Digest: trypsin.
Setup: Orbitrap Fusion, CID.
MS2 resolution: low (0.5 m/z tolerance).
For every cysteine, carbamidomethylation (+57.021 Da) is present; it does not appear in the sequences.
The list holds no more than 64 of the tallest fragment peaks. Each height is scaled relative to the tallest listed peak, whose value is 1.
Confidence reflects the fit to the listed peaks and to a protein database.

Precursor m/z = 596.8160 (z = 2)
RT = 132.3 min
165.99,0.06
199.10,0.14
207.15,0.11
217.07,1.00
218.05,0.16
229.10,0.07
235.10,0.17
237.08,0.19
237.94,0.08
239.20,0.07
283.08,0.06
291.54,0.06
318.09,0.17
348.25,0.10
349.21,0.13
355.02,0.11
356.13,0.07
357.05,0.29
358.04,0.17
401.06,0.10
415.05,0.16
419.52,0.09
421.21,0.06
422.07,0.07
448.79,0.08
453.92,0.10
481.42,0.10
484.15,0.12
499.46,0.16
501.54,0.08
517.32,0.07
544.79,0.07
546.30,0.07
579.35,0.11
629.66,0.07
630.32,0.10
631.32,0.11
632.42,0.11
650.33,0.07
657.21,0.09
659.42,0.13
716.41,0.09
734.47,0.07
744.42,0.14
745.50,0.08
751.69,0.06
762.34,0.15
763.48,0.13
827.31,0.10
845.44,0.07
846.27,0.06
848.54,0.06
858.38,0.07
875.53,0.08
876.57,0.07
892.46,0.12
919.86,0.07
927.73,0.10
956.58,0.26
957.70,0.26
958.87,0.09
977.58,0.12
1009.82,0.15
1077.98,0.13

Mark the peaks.
y2 +PT at 217.07; y3 +T at 318.09; y6 +DLI at 659.42; y7 +W at 845.44; b2 +SF at 235.10; b3 +I at 348.25; b6 +WDL at 762.34; b7 +I at 875.53; y2-H2O at 199.10; b5-H2O at 631.32; b6-H2O at 744.42; b7-NH3 at 858.38; a2 at 207.15; b6-H2O M+1 at 745.50

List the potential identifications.
SFIWDLITPT
Assignment confidence: high

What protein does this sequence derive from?
Chromodomain-helicase-DNA-binding protein 7 (CHD7, Q9P2D1), residues 1662 to 1671.

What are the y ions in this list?
y2, y3, y6 and y7.